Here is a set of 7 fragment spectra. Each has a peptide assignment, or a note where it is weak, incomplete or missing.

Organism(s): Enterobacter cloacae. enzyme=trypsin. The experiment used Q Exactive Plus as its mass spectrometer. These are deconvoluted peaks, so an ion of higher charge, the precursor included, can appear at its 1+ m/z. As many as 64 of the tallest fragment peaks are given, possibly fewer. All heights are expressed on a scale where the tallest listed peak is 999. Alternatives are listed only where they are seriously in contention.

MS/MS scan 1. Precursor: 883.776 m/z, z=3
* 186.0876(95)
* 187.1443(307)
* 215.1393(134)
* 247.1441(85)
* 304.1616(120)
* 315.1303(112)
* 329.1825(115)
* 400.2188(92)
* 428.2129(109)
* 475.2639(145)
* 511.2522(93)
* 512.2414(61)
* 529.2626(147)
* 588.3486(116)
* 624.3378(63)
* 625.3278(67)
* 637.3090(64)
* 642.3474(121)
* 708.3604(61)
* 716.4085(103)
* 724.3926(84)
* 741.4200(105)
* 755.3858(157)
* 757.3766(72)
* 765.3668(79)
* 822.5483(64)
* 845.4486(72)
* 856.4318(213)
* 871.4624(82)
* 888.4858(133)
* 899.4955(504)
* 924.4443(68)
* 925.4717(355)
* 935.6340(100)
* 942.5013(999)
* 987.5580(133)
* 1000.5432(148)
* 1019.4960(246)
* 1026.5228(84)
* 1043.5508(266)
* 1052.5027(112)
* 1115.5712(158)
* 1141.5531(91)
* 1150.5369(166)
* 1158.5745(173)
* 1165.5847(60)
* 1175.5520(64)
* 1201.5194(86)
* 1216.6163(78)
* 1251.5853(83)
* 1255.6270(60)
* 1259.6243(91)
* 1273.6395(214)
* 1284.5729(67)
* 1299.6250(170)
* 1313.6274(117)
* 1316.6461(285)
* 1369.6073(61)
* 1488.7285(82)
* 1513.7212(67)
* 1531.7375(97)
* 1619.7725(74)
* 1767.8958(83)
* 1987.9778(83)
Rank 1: TLNAEIVFVMSQGTDTPEQLK(carb)ER [high]
Elemental formula: C113H185N31O40S; Explained intensity: 60%; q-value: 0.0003; Observed mass: 2648.306 Da
Fragment annotation: 186.0876 internal NA, 187.1443 a2, 215.1393 b2, 247.1441 internal VF, 304.1616 y2, 315.1303 internal NAE, 329.1825 b3, 400.2188 b4, 428.2129 internal LNAE, 475.2639 y3, 511.2522 b5-18, 512.2414 b5-17, 529.2626 b5, 588.3486 y4, 624.3378 b6-18, 642.3474 b6, 716.4085 y5, 724.3926 b7-17, 741.4200 b7, 845.4486 y6, 871.4624 b8-17, 888.4858 b8, 925.4717 y7-17, 942.5013 y7, 987.5580 b9, 1026.5228 y8-17, 1043.5508 y8, 1141.5531 y9-17, 1158.5745 y9, 1259.6243 y10, 1299.6250 y11-17, 1316.6461 y11, 1513.7212 y13-18, 1531.7375 y13

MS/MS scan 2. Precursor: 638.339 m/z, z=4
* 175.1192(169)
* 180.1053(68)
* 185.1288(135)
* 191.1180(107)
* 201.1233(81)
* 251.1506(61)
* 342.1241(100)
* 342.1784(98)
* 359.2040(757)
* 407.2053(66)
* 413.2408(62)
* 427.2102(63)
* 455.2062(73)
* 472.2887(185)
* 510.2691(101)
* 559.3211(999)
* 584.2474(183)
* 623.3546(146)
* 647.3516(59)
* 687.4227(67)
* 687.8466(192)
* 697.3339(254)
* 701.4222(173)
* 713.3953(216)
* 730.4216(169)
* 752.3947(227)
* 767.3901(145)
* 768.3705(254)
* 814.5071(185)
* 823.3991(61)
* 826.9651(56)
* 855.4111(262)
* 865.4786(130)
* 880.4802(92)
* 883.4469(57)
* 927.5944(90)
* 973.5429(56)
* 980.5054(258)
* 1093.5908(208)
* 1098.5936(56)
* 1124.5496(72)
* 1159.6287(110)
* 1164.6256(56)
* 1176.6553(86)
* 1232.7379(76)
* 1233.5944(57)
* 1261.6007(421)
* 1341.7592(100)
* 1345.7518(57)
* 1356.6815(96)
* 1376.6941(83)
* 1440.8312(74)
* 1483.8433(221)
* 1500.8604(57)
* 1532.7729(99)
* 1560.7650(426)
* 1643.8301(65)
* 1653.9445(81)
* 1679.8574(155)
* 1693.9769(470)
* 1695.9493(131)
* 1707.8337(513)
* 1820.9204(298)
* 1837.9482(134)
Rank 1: M(ox)GHIELASPTAHIWFLK(carb)SLPSR [high]
Elemental formula: C116H180N32O31S; Explained intensity: 64%; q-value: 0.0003; Observed mass: 2549.327 Da
Fragment annotation: 175.1192 y1, 180.1053 y3(2+), 185.1288 internal LA, 201.1233 internal SL, 251.1506 internal HI, 342.1241 b3, 342.1784 y3-17, 359.2040 y3, 407.2053 internal PTAH, 427.2102 a4, 455.2062 b4, 472.2887 y4, 559.3211 y5, 584.2474 b5, 687.8466 b13(2+), 697.3339 b6, 713.3953 y6-17, 730.4216 y6, 768.3705 b7, 855.4111 b8, 973.5429 y8-17, 1124.5496 b11, 1159.6287 y9-17, 1164.6256 y20-18(2+), 1176.6553 y9, 1261.6007 b12, 1356.6815 b13-18, 1532.7729 a14, 1560.7650 b14, 1643.8301 b15-64, 1695.9493 y14, 1707.8337 b15, 1820.9204 b16

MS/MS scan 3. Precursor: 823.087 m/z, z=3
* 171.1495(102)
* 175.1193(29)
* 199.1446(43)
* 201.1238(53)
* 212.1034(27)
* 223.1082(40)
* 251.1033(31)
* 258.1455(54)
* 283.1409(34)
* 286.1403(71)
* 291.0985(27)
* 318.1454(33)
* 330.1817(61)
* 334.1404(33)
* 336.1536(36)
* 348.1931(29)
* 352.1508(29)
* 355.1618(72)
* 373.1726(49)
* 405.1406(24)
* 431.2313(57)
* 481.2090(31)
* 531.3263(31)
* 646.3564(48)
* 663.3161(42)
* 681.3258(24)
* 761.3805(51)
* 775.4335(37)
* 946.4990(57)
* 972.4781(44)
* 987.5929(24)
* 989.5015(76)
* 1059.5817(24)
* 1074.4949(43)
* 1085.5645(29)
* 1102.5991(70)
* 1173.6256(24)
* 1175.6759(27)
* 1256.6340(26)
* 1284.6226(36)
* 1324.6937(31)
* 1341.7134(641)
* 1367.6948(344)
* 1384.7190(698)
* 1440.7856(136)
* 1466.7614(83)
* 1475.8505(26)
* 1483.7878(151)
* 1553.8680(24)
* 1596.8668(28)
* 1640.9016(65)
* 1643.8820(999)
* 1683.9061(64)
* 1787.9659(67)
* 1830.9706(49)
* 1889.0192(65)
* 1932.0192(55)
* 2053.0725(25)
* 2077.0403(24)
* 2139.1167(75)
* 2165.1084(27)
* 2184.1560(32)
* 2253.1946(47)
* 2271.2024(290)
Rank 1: DGISYTFSIVPNALGK(carb)DDEVRK [high]
Elemental formula: C108H171N29O37; Explained intensity: 40%; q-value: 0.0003; Observed mass: 2466.239 Da
Fragment annotation: 258.1455 a3, 283.1409 internal PNA, 286.1403 b3, 318.1454 internal TFS-18, 330.1817 internal FSI-18, 334.1404 internal SYT-18, 336.1536 internal TFS, 348.1931 internal FSI, 352.1508 internal SYT, 355.1618 b4-18, 373.1726 b4, 531.3263 y4, 646.3564 y5, 761.3805 y6, 972.4781 y8-17, 989.5015 y8, 1085.5645 y9-17, 1173.6256 y10, 1367.6948 y12-17, 1384.7190 y12, 1466.7614 y13-17, 1483.7878 y13, 1596.8668 y14, 1683.9061 y15, 1830.9706 y16, 1932.0192 y17, 2165.1084 y19-17

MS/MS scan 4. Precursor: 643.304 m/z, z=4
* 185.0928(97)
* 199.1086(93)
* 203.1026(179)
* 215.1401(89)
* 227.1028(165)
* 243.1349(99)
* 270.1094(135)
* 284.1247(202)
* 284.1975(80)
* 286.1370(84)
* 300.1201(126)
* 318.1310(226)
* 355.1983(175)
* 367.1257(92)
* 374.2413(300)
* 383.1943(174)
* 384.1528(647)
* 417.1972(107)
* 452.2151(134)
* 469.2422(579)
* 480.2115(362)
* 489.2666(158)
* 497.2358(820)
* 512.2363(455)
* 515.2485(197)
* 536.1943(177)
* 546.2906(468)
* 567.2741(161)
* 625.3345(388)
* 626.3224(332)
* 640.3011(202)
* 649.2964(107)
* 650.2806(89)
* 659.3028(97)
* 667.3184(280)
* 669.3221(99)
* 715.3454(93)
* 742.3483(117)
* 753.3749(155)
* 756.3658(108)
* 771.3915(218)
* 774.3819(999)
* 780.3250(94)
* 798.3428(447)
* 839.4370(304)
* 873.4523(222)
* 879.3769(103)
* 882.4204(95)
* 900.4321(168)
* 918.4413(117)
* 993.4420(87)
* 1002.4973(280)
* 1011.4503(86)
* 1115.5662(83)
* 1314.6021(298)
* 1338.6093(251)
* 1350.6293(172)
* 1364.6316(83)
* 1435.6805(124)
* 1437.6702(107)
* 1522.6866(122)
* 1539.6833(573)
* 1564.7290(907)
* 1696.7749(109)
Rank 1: TTDVTGTIELPEGVEMVMPGDNIK + an aluminium ion in place of three protons (+23.958 Da) (site open) [high]
Observed mass: 2569.187 Da
Fragment annotation: 185.0928 b2-18, 203.1026 b2, 270.1094 internal PGD, 300.1201 b3-18, 318.1310 b3, 374.2413 y3, 384.1528 internal PGDN, 417.1972 b4, 489.2666 y4, 497.2358 internal PGDNI, 536.1943 internal PE(al)GVE, 546.2906 y5, 567.2741 y10(2+), 625.3345 y6-18, 626.3224 y6-17, 756.3658 y7-18, 771.3915 b8-18, 774.3819 y7, 873.4523 y8, 900.4321 b9-18, 918.4413 b9, 1338.6093 b13, 1437.6702 b14, 1539.6833 y14

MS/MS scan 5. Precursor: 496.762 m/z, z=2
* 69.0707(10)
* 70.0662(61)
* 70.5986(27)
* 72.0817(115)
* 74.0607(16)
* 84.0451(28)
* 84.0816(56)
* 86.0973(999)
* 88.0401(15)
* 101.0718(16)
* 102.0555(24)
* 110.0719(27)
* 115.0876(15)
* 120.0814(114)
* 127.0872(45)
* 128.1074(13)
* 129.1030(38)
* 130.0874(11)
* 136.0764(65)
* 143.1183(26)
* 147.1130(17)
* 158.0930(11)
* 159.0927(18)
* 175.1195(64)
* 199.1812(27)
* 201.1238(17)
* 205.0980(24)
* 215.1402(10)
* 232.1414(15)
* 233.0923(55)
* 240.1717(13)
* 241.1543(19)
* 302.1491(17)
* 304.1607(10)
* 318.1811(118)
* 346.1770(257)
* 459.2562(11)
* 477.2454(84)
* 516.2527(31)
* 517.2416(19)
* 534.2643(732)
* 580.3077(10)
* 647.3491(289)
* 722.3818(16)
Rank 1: (fo)-GFLIGGTSGR [high]
Elemental formula: C43H69N13O14; Explained intensity: 79%; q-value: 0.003; Observed mass: 991.509 Da
Fragment annotation: 74.0607 imm T, 86.0973 imm L/I, 120.0814 imm F, 158.0930 y1-17, 175.1195 y1, 205.0980 a2, 232.1414 y2, 233.0923 b2, 302.1491 y3-17, 318.1811 a3, 346.1770 b3, 477.2454 y5, 516.2527 y6-18, 517.2416 y6-17, 534.2643 y6, 647.3491 y7

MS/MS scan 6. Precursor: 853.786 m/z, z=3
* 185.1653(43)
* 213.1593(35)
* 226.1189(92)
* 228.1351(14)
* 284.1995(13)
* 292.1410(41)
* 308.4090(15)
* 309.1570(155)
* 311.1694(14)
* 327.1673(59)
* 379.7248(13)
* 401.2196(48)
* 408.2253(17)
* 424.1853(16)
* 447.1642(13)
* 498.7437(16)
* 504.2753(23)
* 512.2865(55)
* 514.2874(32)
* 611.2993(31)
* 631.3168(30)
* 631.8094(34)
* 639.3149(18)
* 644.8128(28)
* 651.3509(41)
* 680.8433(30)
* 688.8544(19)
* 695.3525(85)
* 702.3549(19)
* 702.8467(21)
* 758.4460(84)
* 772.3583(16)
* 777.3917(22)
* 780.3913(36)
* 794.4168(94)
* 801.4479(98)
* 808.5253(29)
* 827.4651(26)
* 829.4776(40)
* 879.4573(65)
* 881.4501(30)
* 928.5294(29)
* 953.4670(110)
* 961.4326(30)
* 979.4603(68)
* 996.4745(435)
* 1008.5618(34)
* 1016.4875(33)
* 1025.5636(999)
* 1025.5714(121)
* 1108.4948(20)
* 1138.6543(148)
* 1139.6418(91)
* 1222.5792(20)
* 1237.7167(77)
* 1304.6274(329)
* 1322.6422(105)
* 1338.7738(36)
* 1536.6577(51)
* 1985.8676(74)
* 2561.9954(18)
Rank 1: K(carb)HESGIVSDPQTVLPTTTLHEVK [very low]; else (carb)-KHESGIVSDPQTVLPTTTLHEVK [very low]
Localization is not certain.
Observed mass: 2558.336 Da
Fragment annotation for the leading candidate: 185.1653 internal IV-28, 213.1593 internal IV, 226.1189 internal PQ, 292.1410 b2-17, 309.1570 internal PQT-18, 327.1673 internal PQT, 498.7437 b9(2+), 504.2753 y9-18(2+), 512.2865 y4, 514.2874 internal PTTTL, 611.2993 b11(2+), 651.3509 internal PTTTLH, 695.3525 b6, 702.3549 b13-18(2+), 702.8467 b13-17(2+), 777.3917 b7-17, 794.4168 b7, 827.4651 y7, 881.4501 b8, 979.4603 b9-17, 996.4745 b9, 1025.5636 y9, 1138.6543 y10, 1237.7167 y11, 1304.6274 b12-18, 1322.6422 b12, 1338.7738 y12

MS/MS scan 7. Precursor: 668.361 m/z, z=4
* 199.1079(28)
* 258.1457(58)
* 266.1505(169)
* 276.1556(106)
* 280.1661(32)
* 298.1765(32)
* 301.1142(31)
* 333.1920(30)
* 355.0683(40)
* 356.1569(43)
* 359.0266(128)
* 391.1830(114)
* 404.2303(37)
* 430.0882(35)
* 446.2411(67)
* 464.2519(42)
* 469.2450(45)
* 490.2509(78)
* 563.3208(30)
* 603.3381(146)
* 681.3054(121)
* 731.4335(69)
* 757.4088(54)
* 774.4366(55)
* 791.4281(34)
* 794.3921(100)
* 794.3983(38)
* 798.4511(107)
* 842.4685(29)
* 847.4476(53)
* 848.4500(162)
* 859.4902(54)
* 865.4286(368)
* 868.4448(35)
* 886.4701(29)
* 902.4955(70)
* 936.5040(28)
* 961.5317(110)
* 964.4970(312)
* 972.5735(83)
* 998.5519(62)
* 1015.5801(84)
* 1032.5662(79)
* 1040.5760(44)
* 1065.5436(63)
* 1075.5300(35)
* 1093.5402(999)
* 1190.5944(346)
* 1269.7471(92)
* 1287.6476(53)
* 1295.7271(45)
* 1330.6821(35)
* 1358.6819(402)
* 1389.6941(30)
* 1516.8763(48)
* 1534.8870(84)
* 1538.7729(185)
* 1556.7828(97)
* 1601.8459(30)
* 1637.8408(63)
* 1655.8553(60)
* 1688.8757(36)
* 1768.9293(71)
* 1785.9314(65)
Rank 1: TGNRHDLAVEPPAPTVLQK(carb)LVDEK [high]
Elemental formula: C116H192N34O38; Explained intensity: 72%; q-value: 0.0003; Observed mass: 2669.415 Da
Fragment annotation: 199.1079 internal PT, 258.1457 y2-18, 266.1505 internal PPA, 276.1556 y2, 280.1661 internal PTV-18, 298.1765 internal PTV, 391.1830 y3, 464.2519 internal PPAPT, 490.2509 y4, 563.3208 internal PPAPTV, 603.3381 y5, 681.3054 b6, 757.4088 y6-17, 774.4366 y6, 794.3921 b7, 865.4286 b8, 902.4955 y7, 936.5040 a9, 964.4970 b9, 998.5519 y8-17, 1015.5801 y8, 1065.5436 a10, 1075.5300 b10-18, 1093.5402 b10, 1190.5944 b11, 1287.6476 b12, 1295.7271 y11-17, 1330.6821 a13, 1358.6819 b13, 1538.7729 b15-18, 1556.7828 b15, 1637.8408 b16-18, 1655.8553 b16, 1768.9293 b17